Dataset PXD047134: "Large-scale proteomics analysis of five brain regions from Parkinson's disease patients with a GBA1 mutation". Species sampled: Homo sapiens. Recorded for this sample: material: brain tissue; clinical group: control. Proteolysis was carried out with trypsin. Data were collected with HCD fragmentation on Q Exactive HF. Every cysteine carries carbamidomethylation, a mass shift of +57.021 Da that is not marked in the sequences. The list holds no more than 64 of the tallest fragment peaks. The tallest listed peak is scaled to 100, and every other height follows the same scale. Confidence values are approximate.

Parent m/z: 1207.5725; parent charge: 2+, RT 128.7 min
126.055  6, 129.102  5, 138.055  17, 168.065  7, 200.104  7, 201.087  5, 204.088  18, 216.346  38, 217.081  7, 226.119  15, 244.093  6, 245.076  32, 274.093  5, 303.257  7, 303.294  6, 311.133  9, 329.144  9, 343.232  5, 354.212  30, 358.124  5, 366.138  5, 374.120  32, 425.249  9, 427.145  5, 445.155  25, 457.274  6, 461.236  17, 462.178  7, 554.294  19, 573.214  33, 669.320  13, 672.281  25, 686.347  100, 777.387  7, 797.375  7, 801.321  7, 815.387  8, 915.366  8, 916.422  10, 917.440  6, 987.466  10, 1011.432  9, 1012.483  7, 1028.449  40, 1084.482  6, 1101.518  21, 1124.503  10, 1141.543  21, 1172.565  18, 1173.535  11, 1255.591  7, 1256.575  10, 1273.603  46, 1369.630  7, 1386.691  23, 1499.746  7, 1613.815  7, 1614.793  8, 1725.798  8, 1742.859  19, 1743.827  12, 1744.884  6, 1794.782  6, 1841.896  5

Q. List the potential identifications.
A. DEEAQVENLITANATEPQKAEN
Confidence: confident

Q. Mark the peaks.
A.
y4: 461.236
y6 +PQ: 686.347
y7 +E: 815.387
y8 +T: 916.422
y9 +A: 987.466
y10 +N: 1101.518
y11 +A: 1172.565
y12 +T: 1273.603
y13 +I: 1386.691
y14 +L: 1499.746
y15 +N: 1613.815
y16 +E: 1742.859
y17 +V: 1841.896
b2 +DE: 245.076
b3 +E: 374.120
b4 +A: 445.155
b5 +Q: 573.214
b6 +V: 672.281
b7 +E: 801.321
b8 +N: 915.366
b9 +L: 1028.449
b10 +I: 1141.543
y2-H2O: 244.093
y6-NH3: 669.320
y7-H2O: 797.375
y10-NH3: 1084.482
y12-H2O: 1255.591
y12-NH3: 1256.575
y16-NH3: 1725.798
y19-NH3^2: 1012.483
b4-H2O: 427.145
b9-NH3: 1011.432
b10-NH3: 1124.503
a2: 217.081
int(AQ): 200.104
int(EA): 201.087
int(PQ): 226.119
int(EAQ-H2O): 311.133
int(EAQ): 329.144
int(PQK): 354.212
int(PQKA): 425.249
int(PQKAE): 554.294

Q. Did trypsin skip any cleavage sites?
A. Count: 1. Location: after K19.

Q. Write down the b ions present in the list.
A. b2, b3, b4, b5, b6, b7, b8, b9 and b10.

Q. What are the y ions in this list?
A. y4, y6, y7, y8, y9, y10, y11, y12, y13, y14, y15, y16 and y17.

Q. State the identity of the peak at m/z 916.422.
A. m/z 916.422, ion y8, the last 8 residues (TEPQKAEN), charge 1+.